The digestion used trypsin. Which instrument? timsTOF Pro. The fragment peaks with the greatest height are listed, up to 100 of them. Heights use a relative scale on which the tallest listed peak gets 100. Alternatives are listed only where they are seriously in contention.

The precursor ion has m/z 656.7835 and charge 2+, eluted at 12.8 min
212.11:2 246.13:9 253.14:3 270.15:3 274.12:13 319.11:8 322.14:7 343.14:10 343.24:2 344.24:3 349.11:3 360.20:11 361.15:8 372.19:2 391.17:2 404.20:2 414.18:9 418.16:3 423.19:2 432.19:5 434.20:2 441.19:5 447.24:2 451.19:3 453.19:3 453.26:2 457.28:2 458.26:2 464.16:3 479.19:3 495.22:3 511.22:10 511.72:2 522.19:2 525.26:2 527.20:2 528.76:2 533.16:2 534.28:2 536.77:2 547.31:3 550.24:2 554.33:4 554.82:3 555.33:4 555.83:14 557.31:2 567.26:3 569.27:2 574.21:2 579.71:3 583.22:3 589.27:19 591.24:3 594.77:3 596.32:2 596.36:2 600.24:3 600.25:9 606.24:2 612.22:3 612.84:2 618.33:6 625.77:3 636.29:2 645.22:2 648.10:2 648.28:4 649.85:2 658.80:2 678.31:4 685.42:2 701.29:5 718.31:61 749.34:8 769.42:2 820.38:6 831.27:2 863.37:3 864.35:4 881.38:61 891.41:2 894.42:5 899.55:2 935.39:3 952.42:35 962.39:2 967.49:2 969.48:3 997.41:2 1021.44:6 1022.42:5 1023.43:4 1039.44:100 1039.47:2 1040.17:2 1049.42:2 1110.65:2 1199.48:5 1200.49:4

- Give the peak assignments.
  360.20 y3 +NAR; 589.27 y5 +ND; 718.31 y6 +E; 881.38 y7 +Y; 441.19 y7(2+); 952.42 y8 +A; 1039.44 y9 +S; 1199.48 y10 +C(+57.02); 600.24 y10(2+); 274.12 b2 +LC(+57.02); 361.15 b3 +S; 432.19 b4 +A; 701.29 y6-17; 863.37 y7-18; 864.35 y7-17; 935.39 y8-17; 1021.44 y9-18; 1022.42 y9-17; 511.22 y9-18(2+); 511.72 y9-17(2+); 591.24 y10-18(2+); 343.14 b3-18; 414.18 b4-18; 246.13 a2; 648.28 precursor-17(2+); 319.11 int(C(+57.02)SA); 322.14 int(SAY); 451.19 int(SAYE); 522.19 int(YEND)

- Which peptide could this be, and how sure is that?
  LC(+57.02)SAYENDNAR
Certainty: firm
Close rivals: none

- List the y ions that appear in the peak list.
  y3, y5, y6, y7, y8, y9 and y10.